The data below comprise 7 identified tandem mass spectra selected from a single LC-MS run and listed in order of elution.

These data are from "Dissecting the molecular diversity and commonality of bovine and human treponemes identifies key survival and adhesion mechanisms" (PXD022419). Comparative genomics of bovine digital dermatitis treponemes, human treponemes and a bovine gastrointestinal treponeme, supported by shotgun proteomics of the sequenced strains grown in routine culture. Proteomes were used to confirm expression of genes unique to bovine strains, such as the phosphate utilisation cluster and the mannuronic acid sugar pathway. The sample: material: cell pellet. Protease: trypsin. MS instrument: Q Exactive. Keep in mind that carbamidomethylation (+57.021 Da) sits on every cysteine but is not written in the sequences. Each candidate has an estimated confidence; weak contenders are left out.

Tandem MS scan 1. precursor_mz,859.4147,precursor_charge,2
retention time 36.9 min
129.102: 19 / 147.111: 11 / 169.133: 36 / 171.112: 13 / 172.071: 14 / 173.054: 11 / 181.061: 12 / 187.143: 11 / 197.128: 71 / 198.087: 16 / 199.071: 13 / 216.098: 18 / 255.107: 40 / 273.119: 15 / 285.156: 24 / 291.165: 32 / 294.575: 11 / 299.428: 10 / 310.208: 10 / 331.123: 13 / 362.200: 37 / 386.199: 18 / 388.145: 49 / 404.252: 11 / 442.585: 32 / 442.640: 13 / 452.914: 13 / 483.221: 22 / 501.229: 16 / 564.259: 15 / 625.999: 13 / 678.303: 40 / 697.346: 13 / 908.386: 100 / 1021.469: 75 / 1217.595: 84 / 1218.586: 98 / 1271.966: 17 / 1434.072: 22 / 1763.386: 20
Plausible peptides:
1. IGNTDPVITENSN(+0.98)ASGK (98%)
Calculated monoisotopic mass: 1716.8166 Da
Explained intensity: 72%
Ion assignments: [(147.111, "y1"), (291.165, "y3"), (362.200, "y4"), (564.259, "y6"), (678.303, "y7"), (908.386, "y9"), (1021.469, "y10"), (1217.595, "y12"), (171.112, "b2"), (285.156, "b3"), (386.199, "b4"), (501.229, "b5"), (697.346, "b7"), (129.102, "y1-H2O"), (483.221, "b5-H2O"), (169.133, "internal PV-CO"), (172.071, "internal GN"), (197.128, "internal PV"), (198.087, "internal NT-H2O"), (216.098, "internal NT"), (255.107, "internal GNT-H2O"), (273.119, "internal GNT"), (310.208, "internal PVI"), (331.123, "internal NTD"), (388.145, "internal GNTD")]

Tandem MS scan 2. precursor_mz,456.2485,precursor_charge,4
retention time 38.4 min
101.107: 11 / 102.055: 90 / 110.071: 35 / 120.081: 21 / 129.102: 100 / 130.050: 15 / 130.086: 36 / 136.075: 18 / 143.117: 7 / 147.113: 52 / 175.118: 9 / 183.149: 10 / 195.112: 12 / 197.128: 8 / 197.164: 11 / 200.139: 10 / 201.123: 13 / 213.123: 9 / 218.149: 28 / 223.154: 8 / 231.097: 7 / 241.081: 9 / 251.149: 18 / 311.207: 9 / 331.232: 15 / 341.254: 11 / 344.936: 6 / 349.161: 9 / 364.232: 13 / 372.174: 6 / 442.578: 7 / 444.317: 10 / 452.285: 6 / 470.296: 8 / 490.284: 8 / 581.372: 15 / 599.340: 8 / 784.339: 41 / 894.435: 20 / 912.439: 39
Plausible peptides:
1. KVLEEEN(+0.98)GNNIHIIAK (85%)
2. none of these (15%)
Calculated monoisotopic mass: 1820.9632 Da
Explained intensity: 62%
Ion assignments: [(147.113, "y1"), (218.149, "y2"), (331.232, "y3"), (444.317, "y4"), (581.372, "y5"), (490.284, "y9 2+"), (341.254, "b3"), (470.296, "b4"), (599.340, "b5"), (129.102, "y1-H2O"), (130.086, "y1-NH3"), (200.139, "y2-H2O"), (201.123, "y2-NH3"), (452.285, "b4-H2O"), (101.107, "a1"), (364.232, "internal IHI"), (372.174, "internal LEE"), (102.055, "E immonium"), (110.071, "H immonium")]

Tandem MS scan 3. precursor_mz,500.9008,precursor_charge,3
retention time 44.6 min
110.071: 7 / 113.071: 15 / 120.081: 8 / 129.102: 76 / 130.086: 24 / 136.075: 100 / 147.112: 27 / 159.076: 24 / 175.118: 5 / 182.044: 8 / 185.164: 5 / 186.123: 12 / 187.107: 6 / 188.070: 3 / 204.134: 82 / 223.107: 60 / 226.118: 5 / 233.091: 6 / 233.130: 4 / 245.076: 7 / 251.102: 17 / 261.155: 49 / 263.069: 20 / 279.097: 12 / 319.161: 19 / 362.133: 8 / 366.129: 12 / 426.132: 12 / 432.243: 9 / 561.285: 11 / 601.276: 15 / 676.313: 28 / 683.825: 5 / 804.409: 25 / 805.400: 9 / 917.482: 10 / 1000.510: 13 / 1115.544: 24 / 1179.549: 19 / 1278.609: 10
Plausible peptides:
1. ASYDM(+15.99)IKDELN(+0.98)GK (99%)
Calculated monoisotopic mass: 1499.6814 Da
Explained intensity: 77%
Ion assignments: [(147.112, "y1"), (204.134, "y2"), (319.161, "y3"), (432.243, "y4"), (561.285, "y5"), (676.313, "y6"), (804.409, "y7"), (917.482, "y8"), (1179.549, "y10"), (159.076, "b2"), (129.102, "y1-H2O"), (130.086, "y1-NH3"), (186.123, "y2-H2O"), (187.107, "y2-NH3"), (1278.609, "y11-CH4SO"), (223.107, "internal SY-CO"), (233.091, "internal SY-H2O"), (245.076, "internal DE"), (251.102, "internal SY"), (263.069, "internal DM(+15.99)"), (279.097, "internal YD"), (366.129, "internal SYD"), (426.132, "internal YDM(+15.99)"), (136.075, "Y immonium")]

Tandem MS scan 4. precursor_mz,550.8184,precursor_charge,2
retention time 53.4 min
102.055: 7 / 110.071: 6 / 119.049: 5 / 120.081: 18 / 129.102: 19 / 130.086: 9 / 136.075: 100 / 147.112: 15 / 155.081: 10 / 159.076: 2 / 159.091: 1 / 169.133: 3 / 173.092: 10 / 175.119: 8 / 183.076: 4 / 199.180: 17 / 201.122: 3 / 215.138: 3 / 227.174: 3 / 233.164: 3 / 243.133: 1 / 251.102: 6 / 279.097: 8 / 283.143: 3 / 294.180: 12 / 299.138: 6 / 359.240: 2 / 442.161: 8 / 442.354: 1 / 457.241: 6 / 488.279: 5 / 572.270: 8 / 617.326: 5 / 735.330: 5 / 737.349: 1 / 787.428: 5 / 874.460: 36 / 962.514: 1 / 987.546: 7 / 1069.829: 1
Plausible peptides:
1. ILSGLEEIAR (99%)
Calculated monoisotopic mass: 1099.6237 Da
Explained intensity: 25%
Ion assignments: [(175.119, "y1"), (359.240, "y3"), (488.279, "y4"), (617.326, "y5"), (787.428, "y7"), (874.460, "y8"), (987.546, "y9"), (227.174, "b2"), (199.180, "a2"), (102.055, "E immonium")]

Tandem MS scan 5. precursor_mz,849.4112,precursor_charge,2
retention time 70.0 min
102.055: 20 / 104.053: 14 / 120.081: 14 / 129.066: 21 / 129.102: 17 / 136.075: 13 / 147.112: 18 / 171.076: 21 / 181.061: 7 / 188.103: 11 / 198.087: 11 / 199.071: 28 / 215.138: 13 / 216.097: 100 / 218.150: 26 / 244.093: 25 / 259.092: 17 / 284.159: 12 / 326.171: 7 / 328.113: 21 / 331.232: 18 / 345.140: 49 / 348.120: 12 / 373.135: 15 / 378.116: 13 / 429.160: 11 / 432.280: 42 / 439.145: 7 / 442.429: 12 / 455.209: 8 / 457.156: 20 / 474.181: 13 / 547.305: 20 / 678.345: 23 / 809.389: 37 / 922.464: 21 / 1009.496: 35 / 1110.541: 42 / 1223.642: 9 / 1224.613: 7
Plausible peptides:
1. TNEELTSIMMDTLAK as its M+1 isotope (99%)
Calculated monoisotopic mass: 1695.8059 Da
Explained intensity: 83%
Ion assignments: [(147.112, "y1"), (218.150, "y2"), (331.232, "y3"), (432.280, "y4"), (547.305, "y5"), (678.345, "y6"), (809.389, "y7"), (922.464, "y8"), (1009.496, "y9"), (1110.541, "y10"), (1223.642, "y11"), (216.097, "b2"), (345.140, "b3"), (474.181, "b4"), (129.102, "y1-H2O"), (198.087, "b2-H2O"), (199.071, "b2-NH3"), (328.113, "b3-NH3"), (457.156, "b4-NH3"), (188.103, "a2"), (215.138, "internal LT"), (244.093, "internal NE"), (259.092, "internal EE"), (348.120, "internal MDT"), (373.135, "internal NEE"), (378.116, "internal MMD"), (102.055, "E immonium"), (104.053, "M immonium")]

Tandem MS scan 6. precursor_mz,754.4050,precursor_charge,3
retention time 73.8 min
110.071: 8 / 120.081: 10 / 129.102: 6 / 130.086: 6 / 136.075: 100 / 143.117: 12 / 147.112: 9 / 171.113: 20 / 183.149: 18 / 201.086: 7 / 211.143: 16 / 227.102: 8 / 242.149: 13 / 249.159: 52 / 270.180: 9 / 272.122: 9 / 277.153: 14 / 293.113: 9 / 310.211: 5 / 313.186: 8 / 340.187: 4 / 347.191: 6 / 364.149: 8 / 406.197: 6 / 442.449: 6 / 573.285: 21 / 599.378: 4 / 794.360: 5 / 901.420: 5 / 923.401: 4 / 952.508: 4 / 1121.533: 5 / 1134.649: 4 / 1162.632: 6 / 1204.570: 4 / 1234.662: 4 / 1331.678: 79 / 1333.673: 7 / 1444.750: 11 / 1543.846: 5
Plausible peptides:
1. LYEAAVAVLPIVVEAQPEAEK with a sodium ion in place of a proton (+21.982 Da); the site is not settled (90%)
Ion assignments: [(147.112, "y1"), (347.191, "y3"), (573.285, "y5"), (923.401, "y8"), (1121.533, "y10"), (1331.678, "y12"), (1444.750, "y13"), (1543.846, "y14"), (277.153, "b2"), (406.197, "b3"), (129.102, "y1-H2O"), (130.086, "y1-NH3"), (249.159, "a2"), (143.117, "internal AV-CO"), (171.113, "internal AV"), (183.149, "internal LP-CO"), (201.086, "internal EA"), (211.143, "internal LP"), (227.102, "internal PE"), (242.149, "internal AAV"), (270.180, "internal VAV"), (272.122, "internal EAA"), (293.113, "internal YE"), (310.211, "internal VLP"), (313.186, "internal AAVA"), (364.149, "internal YEA"), (136.075, "Y immonium")]

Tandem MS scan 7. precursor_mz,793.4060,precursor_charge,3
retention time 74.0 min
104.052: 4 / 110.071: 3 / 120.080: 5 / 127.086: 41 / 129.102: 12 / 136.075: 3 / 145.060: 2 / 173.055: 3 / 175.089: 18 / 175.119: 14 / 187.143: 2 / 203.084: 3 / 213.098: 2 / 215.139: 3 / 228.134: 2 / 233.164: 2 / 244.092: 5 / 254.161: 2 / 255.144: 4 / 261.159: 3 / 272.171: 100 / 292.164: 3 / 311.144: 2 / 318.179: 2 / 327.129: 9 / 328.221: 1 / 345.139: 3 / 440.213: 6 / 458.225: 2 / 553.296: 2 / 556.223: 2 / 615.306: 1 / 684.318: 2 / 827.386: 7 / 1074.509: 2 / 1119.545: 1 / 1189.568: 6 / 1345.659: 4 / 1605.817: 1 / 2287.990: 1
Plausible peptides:
1. AMN(+0.98)GATILFLGVAYKPDIDDPR (90%)
Calculated monoisotopic mass: 2377.1988 Da
Explained intensity: 71%
Ion assignments: [(175.119, "y1"), (272.171, "y2"), (615.306, "y5"), (827.386, "y7"), (1189.568, "y10"), (1345.659, "y12"), (1605.817, "y14"), (203.084, "b2"), (254.161, "y2-H2O"), (255.144, "y2-NH3"), (175.089, "a2"), (145.060, "internal N(+0.98)G-CO"), (173.055, "internal N(+0.98)G"), (187.143, "internal TI-CO"), (215.139, "internal TI"), (228.134, "internal GVA"), (233.164, "internal LF-CO"), (244.092, "internal N(+0.98)GA"), (261.159, "internal LF"), (292.164, "internal YK"), (318.179, "internal FLG"), (328.221, "internal TIL"), (345.139, "internal N(+0.98)GAT"), (556.223, "internal PDIDD"), (104.052, "M immonium"), (120.080, "F immonium"), (136.075, "Y immonium")]